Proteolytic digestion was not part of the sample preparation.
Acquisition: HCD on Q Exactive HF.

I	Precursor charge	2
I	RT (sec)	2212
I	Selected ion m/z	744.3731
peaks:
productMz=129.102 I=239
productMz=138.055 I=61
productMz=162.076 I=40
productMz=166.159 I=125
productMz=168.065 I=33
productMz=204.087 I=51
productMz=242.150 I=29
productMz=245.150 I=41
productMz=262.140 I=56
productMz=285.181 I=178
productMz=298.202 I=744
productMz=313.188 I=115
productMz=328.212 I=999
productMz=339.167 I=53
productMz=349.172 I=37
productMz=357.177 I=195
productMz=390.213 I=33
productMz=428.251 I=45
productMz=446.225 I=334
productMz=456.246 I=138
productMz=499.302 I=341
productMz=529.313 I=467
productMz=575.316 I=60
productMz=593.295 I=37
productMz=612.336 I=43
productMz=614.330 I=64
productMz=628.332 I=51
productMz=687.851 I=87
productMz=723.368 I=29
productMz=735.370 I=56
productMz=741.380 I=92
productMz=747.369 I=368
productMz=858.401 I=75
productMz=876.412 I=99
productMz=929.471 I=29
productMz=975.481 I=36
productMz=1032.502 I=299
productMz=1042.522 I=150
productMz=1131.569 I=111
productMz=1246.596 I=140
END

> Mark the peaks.
b2 at 242.150; y2 at 262.140; internal PSK at 313.188; b3-H2O at 339.167; y3 at 349.172; b3 at 357.177; a4 at 428.251; y4 at 446.225; b4 at 456.246; y5 at 593.295; b6 at 612.336; internal PGFPSK at 614.330; y13++ at 687.851; b7-H2O at 723.368; precursor-H2O++ at 735.370; b7 at 741.380; y7 at 747.369; y8-H2O at 858.401; y8 at 876.412; y9 at 975.481; y10 at 1032.502; b10 at 1042.522; y11 at 1131.569; y12 at 1246.596

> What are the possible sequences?
  [Acetyl]-AKDVGVEPGFPSKD - 99%